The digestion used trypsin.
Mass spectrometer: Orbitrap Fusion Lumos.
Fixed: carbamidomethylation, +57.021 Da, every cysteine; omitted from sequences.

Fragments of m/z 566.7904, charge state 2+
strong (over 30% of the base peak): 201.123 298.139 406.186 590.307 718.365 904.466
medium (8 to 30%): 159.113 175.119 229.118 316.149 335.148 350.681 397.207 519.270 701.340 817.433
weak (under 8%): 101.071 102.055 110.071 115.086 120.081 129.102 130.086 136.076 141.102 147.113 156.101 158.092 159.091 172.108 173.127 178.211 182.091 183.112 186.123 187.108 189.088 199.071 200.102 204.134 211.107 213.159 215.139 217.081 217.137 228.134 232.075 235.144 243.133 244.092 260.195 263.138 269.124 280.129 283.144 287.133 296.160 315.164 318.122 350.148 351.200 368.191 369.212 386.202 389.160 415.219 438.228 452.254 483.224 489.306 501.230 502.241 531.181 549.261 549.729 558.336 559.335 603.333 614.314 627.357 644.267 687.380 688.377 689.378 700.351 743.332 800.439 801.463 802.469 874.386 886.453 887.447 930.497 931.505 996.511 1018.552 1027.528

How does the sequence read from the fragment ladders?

Precursor at m/z 566.7904 and 2+, hence neutral mass 1131.566 Da.

y ladder, starting at 19.018 for water plus a proton, read from the C-terminus:
y1 175.119: +156.101 = R
y2 335.148: +160.029 = C(+57.02)
y3 406.186: +71.038 = A
y4 519.270: +113.084 = L/I
y5 590.307: +71.037 = A
y6 718.365: +128.058 = Q
y7 817.433: +99.068 = V
y8 904.466: +87.033 = S
Step from the last y ion to MH+: 228.11 = possibly D + L/I, or E + V, or M + P

b ions: N-terminus first, starting mass one proton (1.007):
b2 229.118: +228.111 = possibly D + L/I, or E + V, or M + P
b3 316.149: +87.031 = S
b4 415.219: +99.070 = V
b6 614.314: +199.095 = possibly A + Q

These steps get as far as [228.111]SVQALACR, leaving the gaps open. Each L may be isoleucine.

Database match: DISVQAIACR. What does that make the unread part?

The gap of 228.111 is DI, calculated 228.111.
The whole peptide comes to 1131.571 Da, against 1131.566 measured.

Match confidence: almost certain, 99%
Matched peaks: 175.119 y1; 335.148 y2; 406.186 y3; 519.270 y4; 590.307 y5; 718.365 y6; 817.433 y7; 904.466 y8; 229.118 b2; 316.149 b3; 415.219 b4; 614.314 b6; 158.092 y1-NH3; 318.122 y2-NH3; 389.160 y3-NH3; 502.241 y4-NH3; 701.340 y6-NH3; 886.453 y8-H2O; 887.447 y8-NH3; 211.107 b2-H2O; 298.139 b3-H2O; 397.207 b4-H2O; 201.123 a2; 159.113 int SV-CO; 172.108 int QA-CO; 187.108 int SV; 200.102 int QA; 228.134 int VQ; 232.075 int AC; 315.164 int SVQ; 386.202 int SVQA; 101.071 imm(Q)